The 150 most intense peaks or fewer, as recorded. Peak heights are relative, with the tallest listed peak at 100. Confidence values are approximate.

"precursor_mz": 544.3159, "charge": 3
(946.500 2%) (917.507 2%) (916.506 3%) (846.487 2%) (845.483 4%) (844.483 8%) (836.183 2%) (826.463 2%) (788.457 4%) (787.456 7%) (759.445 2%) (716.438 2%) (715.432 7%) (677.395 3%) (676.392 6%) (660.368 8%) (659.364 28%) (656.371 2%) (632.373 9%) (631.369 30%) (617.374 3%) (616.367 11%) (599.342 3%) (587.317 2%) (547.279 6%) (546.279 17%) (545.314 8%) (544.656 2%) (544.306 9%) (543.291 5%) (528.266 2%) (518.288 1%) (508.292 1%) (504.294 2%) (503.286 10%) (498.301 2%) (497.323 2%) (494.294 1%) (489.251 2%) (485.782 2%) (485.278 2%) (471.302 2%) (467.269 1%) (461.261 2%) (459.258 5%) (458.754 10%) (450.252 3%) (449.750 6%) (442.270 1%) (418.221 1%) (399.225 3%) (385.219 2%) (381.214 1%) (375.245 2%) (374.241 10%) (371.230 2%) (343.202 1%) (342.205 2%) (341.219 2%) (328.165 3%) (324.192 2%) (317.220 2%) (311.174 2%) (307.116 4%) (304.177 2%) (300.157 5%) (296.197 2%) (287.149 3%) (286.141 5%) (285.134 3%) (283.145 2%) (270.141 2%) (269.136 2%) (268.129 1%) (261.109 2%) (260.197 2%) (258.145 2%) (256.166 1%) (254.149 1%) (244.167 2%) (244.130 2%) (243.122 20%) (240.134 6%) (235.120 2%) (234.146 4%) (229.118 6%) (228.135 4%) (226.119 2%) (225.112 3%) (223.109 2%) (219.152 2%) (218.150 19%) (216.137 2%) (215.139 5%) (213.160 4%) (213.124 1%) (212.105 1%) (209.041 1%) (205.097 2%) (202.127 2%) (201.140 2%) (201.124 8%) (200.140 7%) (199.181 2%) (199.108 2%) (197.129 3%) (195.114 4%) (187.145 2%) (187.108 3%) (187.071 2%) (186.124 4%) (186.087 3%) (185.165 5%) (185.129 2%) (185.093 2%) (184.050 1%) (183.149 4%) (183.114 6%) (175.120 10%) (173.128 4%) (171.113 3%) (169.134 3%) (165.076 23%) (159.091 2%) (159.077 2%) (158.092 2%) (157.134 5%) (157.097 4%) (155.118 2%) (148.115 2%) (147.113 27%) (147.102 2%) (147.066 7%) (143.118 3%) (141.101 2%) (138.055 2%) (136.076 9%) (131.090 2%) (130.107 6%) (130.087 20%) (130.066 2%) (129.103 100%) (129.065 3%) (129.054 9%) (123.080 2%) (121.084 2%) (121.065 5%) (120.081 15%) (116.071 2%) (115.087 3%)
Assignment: FRNAGIKEVLEGVAK
Chance of being right: 99%
Molecular formula: C73H123N21O21
Error: +3.4 ppm
Matched intensity: 60%
From protein: Putative General secretion pathway protein D (NITMOv2_3369, A0A0K2GFN2)
Species: Nitrospira moscoviensis
Measured neutral mass: 1629.926 Da
Order not fixed by the main ion series: F1-R2
Matched peaks: 120.081 [immonium F], 121.084 [immonium F iso1], 129.103 [y1-H2O], 130.087 [y1-NH3], 130.107 [y1-H2O iso1], 131.090 [y1-NH3 iso1], 147.113 [y1], 148.115 [y1 iso1], 200.140 [y2-H2O], 201.124 [y2-NH3], 202.127 [y2-NH3 iso1], 218.150 [y2], 219.152 [y2 iso1], 228.135 [internal-GVA], 268.129 [internal-EGV-H2O], 286.141 [internal-EGV], 287.149 [b2-NH3], 300.157 [internal-LEG], 304.177 [b2], 317.220 [y3], 324.192 [internal-EVL-H2O], 342.205 [internal-EVL], 371.230 [internal-IKE], 374.241 [y4], 375.245 [y4 iso1], 399.225 [internal-VLEG], 418.221 [b3], 449.750 [b8-H2O 2+], 450.252 [b8-H2O 2+ iso1], 458.754 [b8 2+], 459.258 [b8 2+ iso1], 461.261 [a4], 485.278 [y5-H2O], 489.251 [b4], 503.286 [y5], 504.294 [y5 iso1], 508.292 [b9 2+], 518.288 [a5], 528.266 [b5-H2O], 546.279 [b5], 547.279 [b5 iso1], 599.342 [y6-NH3], 616.367 [y6], 617.374 [y6 iso1], 631.369 [a6], 632.373 [a6 iso1], 659.364 [b6], 660.368 [b6 iso1], 715.432 [y7], 716.438 [y7 iso1], 787.456 [b7], 788.457 [b7 iso1], 826.463 [y8-H2O], 844.483 [y8], 845.483 [y8 iso1], 846.487 [y8 iso2], 916.506 [b8], 917.507 [b8 iso1]

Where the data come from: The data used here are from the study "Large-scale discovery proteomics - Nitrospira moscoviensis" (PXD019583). This one is from Nitrospira moscoviensis. Sample conditions: strain: M-1; genome: NZ_CP011801.1; material: cells; medium: NOB mineral salts medium with nitrite; setting: membrane bioreactor, steady state; extract: membrane protein fraction (DDM solubilised). Peptides were generated by digestion with trypsin. Instrument used: Q Exactive.